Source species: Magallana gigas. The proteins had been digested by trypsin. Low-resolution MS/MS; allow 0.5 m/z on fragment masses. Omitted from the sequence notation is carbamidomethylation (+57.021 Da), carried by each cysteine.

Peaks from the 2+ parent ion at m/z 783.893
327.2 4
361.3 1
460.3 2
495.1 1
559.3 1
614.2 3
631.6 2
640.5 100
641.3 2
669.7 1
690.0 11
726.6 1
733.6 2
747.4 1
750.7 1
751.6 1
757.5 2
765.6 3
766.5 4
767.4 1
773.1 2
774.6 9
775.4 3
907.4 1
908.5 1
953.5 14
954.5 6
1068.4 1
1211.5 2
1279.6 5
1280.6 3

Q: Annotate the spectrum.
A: 559.3 -> y5; 953.5 -> y9; 1279.6 -> y12; 640.5 -> y12^2; 690.0 -> y13^2; 614.2 -> b6; 774.6 -> prec-H2O^2; 954.5 -> y9+i; 1280.6 -> y12+i

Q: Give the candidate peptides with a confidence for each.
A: STVPNDPAPEVVEGR
Confidence: almost certain, 99%

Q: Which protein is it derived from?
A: Laccase-2 (CGI_10014276, K1Q1L0), residues 427 to 441.

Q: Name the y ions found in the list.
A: y5, y9, y12 and y13.

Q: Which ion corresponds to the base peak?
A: At m/z 640.5: y12^2, corresponding to the last 12 residues (PNDPAPEVVEGR), charge 2+.